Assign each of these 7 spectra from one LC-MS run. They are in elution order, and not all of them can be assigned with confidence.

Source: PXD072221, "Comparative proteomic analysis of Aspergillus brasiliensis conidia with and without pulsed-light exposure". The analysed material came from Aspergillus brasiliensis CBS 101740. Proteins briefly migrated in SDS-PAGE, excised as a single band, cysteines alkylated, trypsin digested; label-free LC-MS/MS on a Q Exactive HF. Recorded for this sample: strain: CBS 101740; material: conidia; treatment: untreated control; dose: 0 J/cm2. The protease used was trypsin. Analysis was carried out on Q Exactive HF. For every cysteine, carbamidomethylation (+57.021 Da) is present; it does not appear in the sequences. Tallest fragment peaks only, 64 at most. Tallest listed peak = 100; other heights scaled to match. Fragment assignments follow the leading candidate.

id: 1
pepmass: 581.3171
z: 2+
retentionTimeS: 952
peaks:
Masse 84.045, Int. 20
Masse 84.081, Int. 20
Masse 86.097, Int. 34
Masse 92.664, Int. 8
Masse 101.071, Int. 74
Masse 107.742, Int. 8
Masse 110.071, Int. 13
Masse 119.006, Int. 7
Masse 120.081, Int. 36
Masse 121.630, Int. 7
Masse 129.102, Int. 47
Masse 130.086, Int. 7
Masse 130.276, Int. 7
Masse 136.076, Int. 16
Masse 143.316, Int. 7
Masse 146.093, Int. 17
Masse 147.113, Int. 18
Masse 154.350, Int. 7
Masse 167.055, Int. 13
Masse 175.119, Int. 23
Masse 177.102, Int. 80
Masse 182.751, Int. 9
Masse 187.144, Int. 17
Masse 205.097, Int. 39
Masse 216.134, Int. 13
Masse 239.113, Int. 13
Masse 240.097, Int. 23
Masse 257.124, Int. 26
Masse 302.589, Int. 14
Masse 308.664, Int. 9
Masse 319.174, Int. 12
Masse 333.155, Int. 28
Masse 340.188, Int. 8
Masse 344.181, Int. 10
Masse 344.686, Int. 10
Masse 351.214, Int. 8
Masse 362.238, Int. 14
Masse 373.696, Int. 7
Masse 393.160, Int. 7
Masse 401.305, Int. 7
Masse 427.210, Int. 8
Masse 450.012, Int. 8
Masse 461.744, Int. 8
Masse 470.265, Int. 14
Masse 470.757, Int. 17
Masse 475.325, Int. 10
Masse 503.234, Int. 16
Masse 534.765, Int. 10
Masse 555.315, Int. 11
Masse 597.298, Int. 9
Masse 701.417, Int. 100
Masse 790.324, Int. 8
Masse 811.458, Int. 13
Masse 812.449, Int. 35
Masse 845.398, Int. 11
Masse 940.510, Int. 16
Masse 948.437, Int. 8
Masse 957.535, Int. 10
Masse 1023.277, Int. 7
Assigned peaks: 147.113: y1 +K | 362.238: y3 +SK | 475.325: y4 +L | 701.417: y6 +PE | 351.214: y6(2+) | 957.535: y8 +QQ | 205.097: b2 +GF | 333.155: b3 +Q | 129.102: y1-H2O | 130.086: y1-NH3 | 812.449: y7-NH3 | 940.510: y8-NH3 | 470.265: y8-H2O(2+) | 470.757: y8-NH3(2+) | 177.102: a2 | 216.134: internal SK | 257.124: internal QQ | 340.188: internal PEL | 555.315: internal PELSK | 84.045: imm. E-H2O | 84.081: imm. K-NH3 | 86.097: imm. L/I | 101.071: imm. Q | 120.081: imm. F
Top hit: GFQQPELSKK (prob. 0.99)
Mass error: +0.6 ppm; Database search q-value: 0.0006

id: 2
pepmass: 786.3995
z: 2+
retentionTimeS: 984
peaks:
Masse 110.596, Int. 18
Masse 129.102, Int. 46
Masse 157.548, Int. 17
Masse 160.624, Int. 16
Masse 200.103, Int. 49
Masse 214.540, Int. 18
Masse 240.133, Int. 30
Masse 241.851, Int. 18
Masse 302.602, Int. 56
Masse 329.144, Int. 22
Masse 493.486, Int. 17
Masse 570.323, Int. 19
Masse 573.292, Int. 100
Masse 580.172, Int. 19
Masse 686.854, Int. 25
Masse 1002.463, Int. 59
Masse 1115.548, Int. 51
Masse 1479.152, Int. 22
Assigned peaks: 573.292: y5 | 1002.463: y9 | 1115.548: y10 +I | 686.854: y12(2+) +EK | 200.103: b2 +AQ | 329.144: b3 +E | 570.323: b5 +KI | 129.102: y1-H2O
Top hit: AQEKISENVPEEAK (prob. 0.90)
Mass error: +0.4 ppm; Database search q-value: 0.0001

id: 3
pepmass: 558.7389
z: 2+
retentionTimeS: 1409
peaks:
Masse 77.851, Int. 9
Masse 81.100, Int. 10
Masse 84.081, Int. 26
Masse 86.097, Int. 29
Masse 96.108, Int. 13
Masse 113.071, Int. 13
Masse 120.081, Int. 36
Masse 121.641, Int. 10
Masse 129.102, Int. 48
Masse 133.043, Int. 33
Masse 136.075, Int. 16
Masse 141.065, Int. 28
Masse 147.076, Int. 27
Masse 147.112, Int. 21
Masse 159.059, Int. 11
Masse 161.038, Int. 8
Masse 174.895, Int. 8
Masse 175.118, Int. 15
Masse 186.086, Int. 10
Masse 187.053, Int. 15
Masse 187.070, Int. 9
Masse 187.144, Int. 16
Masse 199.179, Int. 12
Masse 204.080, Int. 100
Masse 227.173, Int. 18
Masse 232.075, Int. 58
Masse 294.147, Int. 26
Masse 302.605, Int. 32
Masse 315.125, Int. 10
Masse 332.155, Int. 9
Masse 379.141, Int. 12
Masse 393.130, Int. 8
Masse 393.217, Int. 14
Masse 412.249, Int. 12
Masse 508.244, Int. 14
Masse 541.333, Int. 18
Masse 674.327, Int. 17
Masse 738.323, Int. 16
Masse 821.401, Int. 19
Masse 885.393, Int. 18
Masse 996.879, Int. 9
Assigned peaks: 147.112: y1 +K | 294.147: y2 +M[Oxidation] | 393.217: y3 +V | 508.244: y4 +D | 738.323: y6 +TE | 885.393: y7 +F | 232.075: b2 +CA | 379.141: b3 +F | 129.102: y1-H2O | 674.327: y6-CH4SO | 821.401: y7-CH4SO | 133.043: a1 | 204.080: a2 | 84.081: imm. K-NH3 | 120.081: imm. F
Top hit: CAFTEDVM[Oxidation]K (prob. 0.99)
Mass error: +0.5 ppm; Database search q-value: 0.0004

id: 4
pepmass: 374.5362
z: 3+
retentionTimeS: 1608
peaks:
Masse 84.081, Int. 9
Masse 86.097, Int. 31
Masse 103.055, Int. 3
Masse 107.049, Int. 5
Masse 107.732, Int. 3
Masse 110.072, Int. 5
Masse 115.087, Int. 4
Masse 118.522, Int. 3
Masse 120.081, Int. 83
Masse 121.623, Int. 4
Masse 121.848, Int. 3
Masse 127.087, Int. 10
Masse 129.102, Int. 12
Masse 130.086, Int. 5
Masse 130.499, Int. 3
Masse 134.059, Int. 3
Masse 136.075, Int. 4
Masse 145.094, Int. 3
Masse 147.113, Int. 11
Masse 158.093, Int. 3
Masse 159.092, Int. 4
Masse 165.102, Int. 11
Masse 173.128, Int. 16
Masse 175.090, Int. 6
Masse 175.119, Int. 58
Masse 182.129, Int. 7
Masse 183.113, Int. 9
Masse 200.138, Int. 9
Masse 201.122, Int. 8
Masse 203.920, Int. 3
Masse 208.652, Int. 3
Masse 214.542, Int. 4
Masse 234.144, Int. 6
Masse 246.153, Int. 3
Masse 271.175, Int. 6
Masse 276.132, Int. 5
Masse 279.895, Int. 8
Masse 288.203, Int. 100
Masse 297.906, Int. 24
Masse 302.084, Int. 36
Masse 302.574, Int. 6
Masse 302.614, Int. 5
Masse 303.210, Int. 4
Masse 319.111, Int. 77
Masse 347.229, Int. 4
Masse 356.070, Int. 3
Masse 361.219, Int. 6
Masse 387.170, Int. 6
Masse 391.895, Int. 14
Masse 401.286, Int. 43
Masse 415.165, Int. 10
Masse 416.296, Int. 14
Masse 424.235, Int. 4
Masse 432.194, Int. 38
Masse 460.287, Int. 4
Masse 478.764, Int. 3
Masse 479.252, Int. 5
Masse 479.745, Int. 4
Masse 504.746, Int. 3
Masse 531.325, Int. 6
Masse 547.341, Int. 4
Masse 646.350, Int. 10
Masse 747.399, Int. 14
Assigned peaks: 147.113: y1 +K | 303.210: y2 +R | 416.296: y3 +L | 208.652: y3(2+) | 531.325: y4 +D | 646.350: y5 +D | 747.399: y6 +T | 276.132: b2 +FQ | 129.102: y1-H2O | 130.086: y1-NH3 | 200.138: y3-NH3(2+) | 478.764: y8-H2O(2+) | 84.081: imm. K-NH3 | 86.097: imm. L/I | 120.081: imm. F
Top hit: FQVTDDLRK (prob. 0.99)
Mass error: -0.8 ppm; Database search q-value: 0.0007

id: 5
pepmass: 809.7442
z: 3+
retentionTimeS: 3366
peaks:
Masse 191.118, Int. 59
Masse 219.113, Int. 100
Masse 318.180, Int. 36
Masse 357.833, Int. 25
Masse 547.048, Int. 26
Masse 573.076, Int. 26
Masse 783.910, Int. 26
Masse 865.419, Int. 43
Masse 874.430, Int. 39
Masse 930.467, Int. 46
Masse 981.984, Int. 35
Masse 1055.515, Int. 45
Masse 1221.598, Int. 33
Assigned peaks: 865.419: y8 | 874.430: y16(2+) | 981.984: y18(2+) +SQ | 1055.515: y19(2+) +F | 219.113: b2 +FA | 318.180: b3 +V | 930.467: b17-H2O(2+) | 191.118: a2
Top hit: FAVFSQGNQQVDIKDLSNSTTK (prob. 0.60)

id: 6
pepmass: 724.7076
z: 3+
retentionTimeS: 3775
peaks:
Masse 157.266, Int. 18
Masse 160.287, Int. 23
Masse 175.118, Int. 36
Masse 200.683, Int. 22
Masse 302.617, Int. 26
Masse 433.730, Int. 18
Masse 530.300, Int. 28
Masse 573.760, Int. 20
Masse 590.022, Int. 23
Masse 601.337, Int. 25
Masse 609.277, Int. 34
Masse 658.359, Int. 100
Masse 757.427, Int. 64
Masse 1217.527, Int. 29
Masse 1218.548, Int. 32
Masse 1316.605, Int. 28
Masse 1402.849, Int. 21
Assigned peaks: 175.118: y1 +R | 530.300: y6 | 601.337: y7 +A | 658.359: y8 +G | 757.427: y9 +V | 573.760: b9(2+) | 1217.527: b10 +A | 609.277: b10(2+) | 1316.605: b11 +V
Top hit: YPIIDHEYDAVVVGAGGAGLR (prob. 0.90)
Mass error: -0.1 ppm; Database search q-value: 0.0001

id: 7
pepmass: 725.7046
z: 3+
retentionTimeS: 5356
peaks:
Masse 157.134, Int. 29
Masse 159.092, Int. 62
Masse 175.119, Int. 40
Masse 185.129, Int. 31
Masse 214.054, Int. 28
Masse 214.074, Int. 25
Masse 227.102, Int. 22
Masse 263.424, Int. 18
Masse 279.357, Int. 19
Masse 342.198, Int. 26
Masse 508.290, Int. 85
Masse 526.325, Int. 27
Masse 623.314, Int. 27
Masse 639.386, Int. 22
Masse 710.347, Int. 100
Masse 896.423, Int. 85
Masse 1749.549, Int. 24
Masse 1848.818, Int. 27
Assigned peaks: 175.119: y1 +R | 508.290: y4 +YGI | 623.314: y5 +D | 710.347: y6 +S | 896.423: y7 +W | 185.129: b2 +AI | 526.325: b5 +LDL | 157.134: a2 | 227.102: internal PE | 159.092: imm. W
Top hit: AILDLIGDPEELWSDYGIR (prob. 0.90)
Mass error: +1.1 ppm; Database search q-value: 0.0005